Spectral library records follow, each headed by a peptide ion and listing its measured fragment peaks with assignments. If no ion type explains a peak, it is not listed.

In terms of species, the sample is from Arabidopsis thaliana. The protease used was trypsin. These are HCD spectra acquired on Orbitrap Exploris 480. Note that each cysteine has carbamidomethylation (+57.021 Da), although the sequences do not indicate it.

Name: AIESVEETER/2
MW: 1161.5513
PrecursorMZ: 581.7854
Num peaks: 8
157.131 100 a(2)
175.116 26 y(1)
185.126 40 b(2)
534.242 21 y(4)
663.281 39 y(5)
762.350 20 y(6)
849.386 58 y(7)
978.422 87 y(8)
Estimated confidence: very strong

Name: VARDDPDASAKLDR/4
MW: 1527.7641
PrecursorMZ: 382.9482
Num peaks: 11
175.117 68 y(1)
266.162 32 y(4)^2+
345.195 34 y(6)^2+
380.713 39 y(7)^2+
403.225 58 y(3)
438.232 24 y(8)^2+
458.193 100 internal ARDD
531.315 69 y(4)
557.252 32 b(5)
602.351 32 y(5)
689.378 38 y(6)
Estimated confidence: very strong

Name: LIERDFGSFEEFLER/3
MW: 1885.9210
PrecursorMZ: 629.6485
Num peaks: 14
120.079 100 immonium F
175.117 28 y(1)
199.177 24 a(2)
227.172 10 b(2)
304.155 14 y(2)
417.240 25 y(3)
564.306 39 y(4)
675.345 11 y(5)-H2O
693.351 59 y(5)
822.367 40 y(13)-NH3^2+
830.869 24 y(13)^2+
900.439 18 b(8)-H2O
918.458 34 b(8)
1065.528 16 b(9)
Estimated confidence: very strong